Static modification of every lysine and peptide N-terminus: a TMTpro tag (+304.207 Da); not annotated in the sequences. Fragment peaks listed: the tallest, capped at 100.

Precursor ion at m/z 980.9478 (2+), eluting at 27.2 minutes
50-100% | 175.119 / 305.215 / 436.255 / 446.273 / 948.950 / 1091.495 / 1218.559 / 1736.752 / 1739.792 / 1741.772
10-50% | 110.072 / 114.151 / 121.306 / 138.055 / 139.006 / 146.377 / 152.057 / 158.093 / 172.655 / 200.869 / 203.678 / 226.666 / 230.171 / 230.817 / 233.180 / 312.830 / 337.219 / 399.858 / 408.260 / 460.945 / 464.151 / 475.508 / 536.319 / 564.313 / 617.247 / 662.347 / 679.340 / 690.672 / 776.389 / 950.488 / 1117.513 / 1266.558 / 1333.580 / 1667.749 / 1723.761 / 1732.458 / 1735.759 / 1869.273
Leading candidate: MQDTM(ox)EENSESALR
Certainty: 99%
PTMs: oxidation on M5; Intensity explained: 39%; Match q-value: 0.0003; Protein: Tyrosine-protein phosphatase non-receptor type 2 (PTPN2, P17706); Location: 337-350; Protein's organism: Homo sapiens; Measured neutral mass: 1959.881 Da
Matched peaks: y1 = 175.119; y4 = 446.273; y6 = 662.347; y7 = 776.389; b1 = 436.255; b2 = 564.313; b3 = 679.340; y1-NH3 = 158.093; y10-CH4SO = 1117.513; y11-CH4SO = 1218.559; y12-CH4SO = 1333.580; a1 = 408.260; a2 = 536.319; prec-CH4SO++ = 948.950; cleaved tag = 305.215

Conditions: Sample: Homo sapiens. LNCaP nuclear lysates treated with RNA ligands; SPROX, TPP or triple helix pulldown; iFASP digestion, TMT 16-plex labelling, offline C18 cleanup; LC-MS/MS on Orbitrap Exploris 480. Conditions of this sample: strain: LNCaP; material: nuclear lysate. The digestion used trypsin. Precursors were fragmented using HCD; instrument: Orbitrap Exploris 480.